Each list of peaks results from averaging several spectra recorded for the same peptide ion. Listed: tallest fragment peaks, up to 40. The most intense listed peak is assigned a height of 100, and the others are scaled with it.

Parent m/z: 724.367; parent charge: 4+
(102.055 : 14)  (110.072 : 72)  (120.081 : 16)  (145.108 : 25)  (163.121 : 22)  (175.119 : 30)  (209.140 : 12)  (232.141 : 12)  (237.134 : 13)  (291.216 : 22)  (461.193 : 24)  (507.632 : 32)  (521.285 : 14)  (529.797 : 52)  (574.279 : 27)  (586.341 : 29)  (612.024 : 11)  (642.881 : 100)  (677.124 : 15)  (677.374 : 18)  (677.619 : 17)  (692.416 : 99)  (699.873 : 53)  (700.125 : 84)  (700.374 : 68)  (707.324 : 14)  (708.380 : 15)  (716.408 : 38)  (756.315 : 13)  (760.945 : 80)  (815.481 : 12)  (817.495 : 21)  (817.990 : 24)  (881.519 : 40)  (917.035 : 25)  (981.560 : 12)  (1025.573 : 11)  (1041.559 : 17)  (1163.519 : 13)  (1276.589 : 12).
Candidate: [+144.1021]-SC[+57.0215]S[+79.9663]LSSSEAGALHVLLPPRGPGPPQR - leaning, 65%; else [+144.1021]-S[+79.9663]C[+57.0215]SLSSSEAGALHVLLPPRGPGPPQR - doubtful, 20%; else [+144.1021]-SC[+57.0215]SLS[+79.9663]SSEAGALHVLLPPRGPGPPQR - doubtful, 5%
Peak assignments, taking the likeliest candidate: 102.055 = imm E, 110.072 = imm H, 145.108 = tag ion, 175.119 = y1, 209.140 = internal HV-CO, 232.141 = b1, 237.134 = internal HV, 461.193 = b3-H3PO4, 507.632 = y14^3, 521.285 = y10-NH3^2, 529.797 = y10^2, 574.279 = b4-H3PO4, 586.341 = y11^2, 642.881 = y12^2, 692.416 = y13^2, 699.873 = precursor-H3PO4^4, 700.125 = precursor-H3PO4^4 M+1, 700.374 = precursor-H3PO4^4 M+2, 708.380 = y7, 756.315 = b13^2, 760.945 = y14^2, 817.495 = y15^2, 817.990 = y15^2 M+1, 881.519 = y17^2, 917.035 = y18^2, 981.560 = y19^2, 1041.559 = y10-NH3, 1163.519 = b11-H3PO4, 1276.589 = b12-H3PO4

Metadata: Species: Mus musculus. Spectra were acquired by HCD fragmentation.